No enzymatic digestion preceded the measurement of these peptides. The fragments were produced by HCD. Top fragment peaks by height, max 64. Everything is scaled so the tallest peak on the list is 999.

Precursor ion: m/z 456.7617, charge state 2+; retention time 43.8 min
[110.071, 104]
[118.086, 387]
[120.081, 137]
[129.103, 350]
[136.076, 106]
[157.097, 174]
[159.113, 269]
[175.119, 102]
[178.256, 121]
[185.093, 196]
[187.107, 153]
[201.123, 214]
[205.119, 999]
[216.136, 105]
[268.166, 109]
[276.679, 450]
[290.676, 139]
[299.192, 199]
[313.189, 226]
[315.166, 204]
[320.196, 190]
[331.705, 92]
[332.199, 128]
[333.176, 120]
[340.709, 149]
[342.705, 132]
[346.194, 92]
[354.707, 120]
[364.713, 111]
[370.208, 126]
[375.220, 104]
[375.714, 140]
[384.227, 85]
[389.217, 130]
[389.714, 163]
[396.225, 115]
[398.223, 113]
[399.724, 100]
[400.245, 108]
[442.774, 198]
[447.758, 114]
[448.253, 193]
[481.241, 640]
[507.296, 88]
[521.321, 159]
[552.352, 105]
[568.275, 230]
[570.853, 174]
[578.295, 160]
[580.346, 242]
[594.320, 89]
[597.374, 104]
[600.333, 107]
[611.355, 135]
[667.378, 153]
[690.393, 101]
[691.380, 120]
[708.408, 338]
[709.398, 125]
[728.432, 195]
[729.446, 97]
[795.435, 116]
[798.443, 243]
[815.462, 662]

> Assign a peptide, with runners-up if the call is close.
PSKGPLQSV, probability 0.99

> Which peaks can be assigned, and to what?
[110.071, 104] ?
[118.086, 387] y1
[120.081, 137] ?
[129.103, 350] ?
[136.076, 106] ?
[157.097, 174] a2
[159.113, 269] ?
[175.119, 102] ?
[178.256, 121] ?
[185.093, 196] b2
[187.107, 153] y2-H2O
[201.123, 214] ?
[205.119, 999] y2
[216.136, 105] int(SK)
[268.166, 109] int(GPL)
[276.679, 450] ?
[290.676, 139] b6²⁺
[299.192, 199] ?
[313.189, 226] b3
[315.166, 204] y3-H2O
[320.196, 190] ?
[331.705, 92] ?
[332.199, 128] ?
[333.176, 120] y3
[340.709, 149] ?
[342.705, 132] ?
[346.194, 92] b7-NH3²⁺
[354.707, 120] b7²⁺
[364.713, 111] ?
[370.208, 126] b4
[375.220, 104] ?
[375.714, 140] ?
[384.227, 85] ?
[389.217, 130] b8-H2O²⁺
[389.714, 163] b8-NH3²⁺
[396.225, 115] int(GPLQ)
[398.223, 113] b8²⁺
[399.724, 100] y8-NH3²⁺
[400.245, 108] ?
[442.774, 198] ?
[447.758, 114] p-H2O²⁺
[448.253, 193] p-NH3²⁺
[481.241, 640] ?
[507.296, 88] ?
[521.321, 159] ?
[552.352, 105] a6
[568.275, 230] ?
[570.853, 174] ?
[578.295, 160] ?
[580.346, 242] b6
[594.320, 89] ?
[597.374, 104] ?
[600.333, 107] y6
[611.355, 135] ?
[667.378, 153] ?
[690.393, 101] b7-H2O
[691.380, 120] b7-NH3
[708.408, 338] b7
[709.398, 125] ?
[728.432, 195] y7
[729.446, 97] ?
[795.435, 116] b8
[798.443, 243] y8-NH3
[815.462, 662] y8

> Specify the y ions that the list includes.
y1, y2, y3, y6, y7 and y8.